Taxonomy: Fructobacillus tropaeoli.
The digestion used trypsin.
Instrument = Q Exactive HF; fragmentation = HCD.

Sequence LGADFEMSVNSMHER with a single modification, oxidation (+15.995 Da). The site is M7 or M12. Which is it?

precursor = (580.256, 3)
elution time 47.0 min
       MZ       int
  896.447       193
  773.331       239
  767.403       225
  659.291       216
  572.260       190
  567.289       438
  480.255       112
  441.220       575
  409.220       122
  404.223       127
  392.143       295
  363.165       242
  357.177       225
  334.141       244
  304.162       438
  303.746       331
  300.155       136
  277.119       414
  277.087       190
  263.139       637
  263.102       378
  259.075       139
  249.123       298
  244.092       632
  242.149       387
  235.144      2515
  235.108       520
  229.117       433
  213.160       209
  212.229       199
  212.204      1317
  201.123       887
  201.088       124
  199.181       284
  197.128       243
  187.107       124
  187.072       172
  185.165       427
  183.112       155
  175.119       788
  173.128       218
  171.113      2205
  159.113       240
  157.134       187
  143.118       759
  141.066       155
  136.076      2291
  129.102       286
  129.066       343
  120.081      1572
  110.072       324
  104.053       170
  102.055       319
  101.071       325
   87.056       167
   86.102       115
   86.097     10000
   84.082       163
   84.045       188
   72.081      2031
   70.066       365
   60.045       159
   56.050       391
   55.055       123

The location is M7: LGADFEM(+15.99)SVNSMHER. The modification must be on M7, not on M12, to fit y4 at 572.260, y5 at 659.291 and y6 at 773.331.

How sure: 99%
Peak annotations: 60.05: immonium S, 72.08: immonium V, 84.05: immonium E-H2O, 86.10: immonium L/I, 87.06: immonium N, 101.07: int(GA-CO), 102.06: immonium E, 104.05: immonium M, 110.07: immonium H, 120.08: immonium F, 129.07: int(GA), 143.12: a2, 159.11: int(SV-CO), 171.11: b2, 175.12: y1, 187.07: int(AD), 187.11: int(SV), 235.11: int(DF-CO), 242.15: b3, 244.09: int(GAD), 249.12: int(FE-CO), 259.08: int(EM(+15.99)-H2O), 263.10: int(DF), 277.09: int(EM(+15.99)), 277.12: int(FE), 304.16: y2, 334.14: int(ADF), 357.18: b4, 392.14: int(DFE), 441.22: y3, 572.26: y4, 659.29: y5, 773.33: y6
Further peaks fit a co-eluting peptide: YVESLSAYAR (2+), giving 263.14: b2, 409.22: y3, 480.26: y4, 567.29: y5, 767.40: y7, 896.45: y8